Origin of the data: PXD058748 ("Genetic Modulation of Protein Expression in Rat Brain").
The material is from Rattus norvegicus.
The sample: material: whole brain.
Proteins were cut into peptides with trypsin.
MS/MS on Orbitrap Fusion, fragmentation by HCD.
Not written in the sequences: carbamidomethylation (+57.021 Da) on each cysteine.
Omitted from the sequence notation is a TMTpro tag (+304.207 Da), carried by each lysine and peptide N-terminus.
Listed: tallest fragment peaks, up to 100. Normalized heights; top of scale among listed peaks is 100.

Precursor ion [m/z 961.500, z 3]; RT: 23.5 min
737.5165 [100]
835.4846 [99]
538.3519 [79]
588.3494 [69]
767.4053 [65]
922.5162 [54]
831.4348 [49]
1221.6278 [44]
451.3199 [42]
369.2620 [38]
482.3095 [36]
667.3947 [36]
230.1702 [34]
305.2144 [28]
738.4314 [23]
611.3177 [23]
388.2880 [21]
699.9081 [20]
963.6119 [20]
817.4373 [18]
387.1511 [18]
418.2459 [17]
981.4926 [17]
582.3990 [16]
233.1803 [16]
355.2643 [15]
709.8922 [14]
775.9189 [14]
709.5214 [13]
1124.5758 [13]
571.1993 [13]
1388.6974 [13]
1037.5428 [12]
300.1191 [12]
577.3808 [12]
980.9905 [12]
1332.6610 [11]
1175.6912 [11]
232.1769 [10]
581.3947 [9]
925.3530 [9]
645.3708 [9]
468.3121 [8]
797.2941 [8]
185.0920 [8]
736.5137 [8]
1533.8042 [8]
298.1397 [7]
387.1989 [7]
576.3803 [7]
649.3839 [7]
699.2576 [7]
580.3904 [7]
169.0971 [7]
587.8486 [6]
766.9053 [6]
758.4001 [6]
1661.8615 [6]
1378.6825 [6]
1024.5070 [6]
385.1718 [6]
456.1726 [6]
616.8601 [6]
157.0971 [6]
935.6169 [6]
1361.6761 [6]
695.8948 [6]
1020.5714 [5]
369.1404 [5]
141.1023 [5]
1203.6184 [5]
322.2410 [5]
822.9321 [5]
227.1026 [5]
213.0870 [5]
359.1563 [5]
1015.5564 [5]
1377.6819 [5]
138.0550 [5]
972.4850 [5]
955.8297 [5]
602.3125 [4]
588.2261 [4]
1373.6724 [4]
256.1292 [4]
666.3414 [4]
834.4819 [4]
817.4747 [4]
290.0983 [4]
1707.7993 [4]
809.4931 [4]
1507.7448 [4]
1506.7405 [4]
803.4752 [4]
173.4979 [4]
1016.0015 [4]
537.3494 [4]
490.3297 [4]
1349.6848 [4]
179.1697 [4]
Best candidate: KPEPDGGEDQPSDSPAESK
Confidence: 0.99
Matched intensity: 75%
Backbone bonds with an ion: 16 of 18
Organism: Rattus norvegicus
Precursor neutral mass: 2881.478 Da
Fragment ions:
| m/z | ion |
|---|---|
| 141.1023 | PA-CO internal |
| 157.0971 | PS-CO internal |
| 169.0971 | PA internal |
| 185.0920 | PS internal |
| 213.0870 | PD internal |
| 227.1026 | PE internal |
| 256.1292 | SPA internal |
| 290.0983 | SDS internal |
| 298.1397 | PAE internal |
| 300.1191 | PSD internal |
| 305.2144 | whole tag |
| 369.2620 | b1 2+ |
| 385.1718 | SPAE internal |
| 387.1511 | PSDS internal |
| 418.2459 | y5 2+ |
| 451.3199 | y1 |
| 456.1726 | PDGGE internal |
| 482.3095 | b3 2+ |
| 538.3519 | y2 |
| 571.1993 | PDGGED internal |
| 588.3494 | b5 2+ |
| 602.3125 | y9-H2O 2+ |
| 611.3177 | y9 2+ |
| 616.8601 | b6 2+ |
| 645.3708 | b7 2+ |
| 649.3839 | y3-H2O |
| 666.3414 | y10-H2O 2+ |
| 667.3947 | y3 |
| 709.5214 | a1 |
| 709.8922 | b8 2+ |
| 737.5165 | b1 |
| 738.4314 | y4 |
| 758.4001 | b9-H2O 2+ |
| 767.4053 | b9 2+ |
| 817.4747 | y5-H2O |
| 831.4348 | b10 2+ |
| 835.4846 | y5 |
| 922.5162 | y6 |
| 935.6169 | a3 |
| 955.8297 | precursor-NH3 3+ |
| 963.6119 | b3 |
| 972.4850 | b13-NH3 2+ |
| 980.9905 | b13 2+ |
| 981.4926 | b13 2+ M+1 |
| 1016.0015 | b14-NH3 2+ |
| 1024.5070 | b14 2+ |
| 1037.5428 | y7 |
| 1124.5758 | y8 |
| 1175.6912 | b5 |
| 1203.6184 | y9-H2O |
| 1221.6278 | y9 |
| 1332.6610 | y10-NH3 |
| 1349.6848 | y10 |
| 1533.8042 | b9 |
| 1661.8615 | b10 |
| 1707.7993 | y14 |